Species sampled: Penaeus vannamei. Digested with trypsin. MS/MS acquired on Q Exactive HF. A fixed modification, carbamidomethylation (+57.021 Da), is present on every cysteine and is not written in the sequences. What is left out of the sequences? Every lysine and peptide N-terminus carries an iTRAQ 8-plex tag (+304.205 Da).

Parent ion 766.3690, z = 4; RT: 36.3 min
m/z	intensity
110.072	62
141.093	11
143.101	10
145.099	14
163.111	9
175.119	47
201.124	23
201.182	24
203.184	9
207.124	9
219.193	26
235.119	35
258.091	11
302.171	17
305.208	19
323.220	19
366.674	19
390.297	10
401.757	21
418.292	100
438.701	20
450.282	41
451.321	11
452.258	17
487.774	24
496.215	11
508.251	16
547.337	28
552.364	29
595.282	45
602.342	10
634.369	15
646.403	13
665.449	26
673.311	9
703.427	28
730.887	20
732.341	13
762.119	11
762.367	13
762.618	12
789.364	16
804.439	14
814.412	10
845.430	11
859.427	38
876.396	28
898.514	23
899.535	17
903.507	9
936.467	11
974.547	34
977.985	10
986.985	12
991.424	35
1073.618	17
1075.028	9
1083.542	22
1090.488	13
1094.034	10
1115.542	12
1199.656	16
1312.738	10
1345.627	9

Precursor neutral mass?
Applying (m/z − 1.00728) × 4 yields 3061.447 Da.

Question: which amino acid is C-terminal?
Arginine, R.

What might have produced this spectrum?
1) LEVGIACRPCPCPGTVDSGHSFADR (firm, 99%)

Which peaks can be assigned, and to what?
110.072 is imm H, 175.119 is y1, 201.124 is int. TV, 258.091 is int. PC, 366.674 is y6^2, 390.297 is a1, 418.292 is b1, 438.701 is y8^2, 496.215 is y9^2, 508.251 is y4, 547.337 is b2, 595.282 is y5, 602.342 is b8^2, 646.403 is b3, 673.311 is y13^2, 703.427 is b4, 730.887 is b10^2, 732.341 is y6, 762.119 is prec-NH3^4, 762.367 is prec-NH3^4 M+1, 762.618 is prec-NH3^4 M+2, 789.364 is y7, 859.427 is b12^2, 876.396 is y8, 936.467 is b14^2, 977.985 is b15-H2O^2, 986.985 is b15^2, 991.424 is y9, 1090.488 is y10, 1094.034 is b17^2, 1345.627 is y13